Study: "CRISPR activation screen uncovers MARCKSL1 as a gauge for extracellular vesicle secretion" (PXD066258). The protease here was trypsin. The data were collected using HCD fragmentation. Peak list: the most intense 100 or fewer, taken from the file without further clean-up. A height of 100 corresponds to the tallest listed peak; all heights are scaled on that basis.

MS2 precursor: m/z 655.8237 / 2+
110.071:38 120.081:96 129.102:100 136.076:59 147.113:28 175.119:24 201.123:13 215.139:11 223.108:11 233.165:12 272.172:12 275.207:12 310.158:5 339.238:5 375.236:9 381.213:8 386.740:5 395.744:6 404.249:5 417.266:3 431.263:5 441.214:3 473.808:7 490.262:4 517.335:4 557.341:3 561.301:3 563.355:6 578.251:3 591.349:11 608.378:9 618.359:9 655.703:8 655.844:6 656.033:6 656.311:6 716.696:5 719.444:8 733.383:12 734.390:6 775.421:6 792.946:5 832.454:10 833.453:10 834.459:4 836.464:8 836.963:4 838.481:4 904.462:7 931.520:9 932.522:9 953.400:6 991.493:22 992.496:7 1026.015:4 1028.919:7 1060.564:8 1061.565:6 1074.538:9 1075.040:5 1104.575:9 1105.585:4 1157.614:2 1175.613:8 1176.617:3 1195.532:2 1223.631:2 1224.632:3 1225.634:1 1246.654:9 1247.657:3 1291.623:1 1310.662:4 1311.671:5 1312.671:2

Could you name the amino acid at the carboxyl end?
Residue: arginine (R).

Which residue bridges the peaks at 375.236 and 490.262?
Here the gap is 115.026, a match for aspartate (D) with its residue mass of 115.027.

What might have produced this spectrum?
SYEVVDKDSIR - 99%

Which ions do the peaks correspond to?
175.119: y1+ +R
375.236: y3+ +SI
490.262: y4+ +D
618.359: y5+ +K
733.383: y6+ +D
832.454: y7+ +V
931.520: y8+ +V
1060.564: y9+ +E
1223.631: y10+ +Y
223.108: a2+
1310.662: precursor+
136.076: Y immonium
734.390: y6+ 13C
833.453: y7+ 13C
834.459: y7+ 13C2
932.522: y8+ 13C
1061.565: y9+ 13C
1224.632: y10+ 13C
1225.634: y10+ 13C2
1311.671: precursor+ 13C
1312.671: precursor+ 13C2

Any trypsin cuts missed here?
1, on the C-terminal side of K7.

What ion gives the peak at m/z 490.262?
The peak at m/z 490.262 comes from y4+, that is, the last 4 residues (DSIR), charge 1+.